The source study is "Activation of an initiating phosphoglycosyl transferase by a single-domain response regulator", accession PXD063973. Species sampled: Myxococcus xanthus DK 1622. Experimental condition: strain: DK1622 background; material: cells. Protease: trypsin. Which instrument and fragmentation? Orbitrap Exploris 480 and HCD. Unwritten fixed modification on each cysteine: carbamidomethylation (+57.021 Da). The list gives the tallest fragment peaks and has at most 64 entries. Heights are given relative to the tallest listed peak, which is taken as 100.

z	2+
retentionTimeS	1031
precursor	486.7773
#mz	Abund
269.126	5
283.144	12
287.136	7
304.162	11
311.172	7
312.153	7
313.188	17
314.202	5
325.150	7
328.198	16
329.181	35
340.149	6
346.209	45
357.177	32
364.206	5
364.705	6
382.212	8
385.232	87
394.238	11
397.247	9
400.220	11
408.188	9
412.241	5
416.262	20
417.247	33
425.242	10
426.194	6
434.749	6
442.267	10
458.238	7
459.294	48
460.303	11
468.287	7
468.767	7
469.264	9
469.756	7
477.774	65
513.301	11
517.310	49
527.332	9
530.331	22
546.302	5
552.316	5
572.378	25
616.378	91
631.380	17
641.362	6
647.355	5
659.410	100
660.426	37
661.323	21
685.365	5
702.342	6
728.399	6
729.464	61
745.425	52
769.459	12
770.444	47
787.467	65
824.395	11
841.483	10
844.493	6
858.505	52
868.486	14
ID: NEIVTGIAR [0.95]
Mass error: +0.1 ppm | Backbone bonds with an ion: 5 of 8 | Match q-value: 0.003 | Protein match: Transcription termination/antitermination protein NusA (nusA, Q1DAM8) | Species: Myxococcus xanthus | Neutral mass: 971.540 Da
Marked peaks:
mz,ion
329.181,a3
340.149,b3-NH3
357.177,b3
416.262,y4
477.774,parent-H2O²⁺
517.310,y5
616.378,y6
729.464,y7
841.483,y8-NH3
858.505,y8
Apparently also in the isolation window: QVNTLLER (2+, m/z 486.78): y2 304.162, y3 417.247, y4 530.331, y5 631.380, y6 745.425, y7 844.493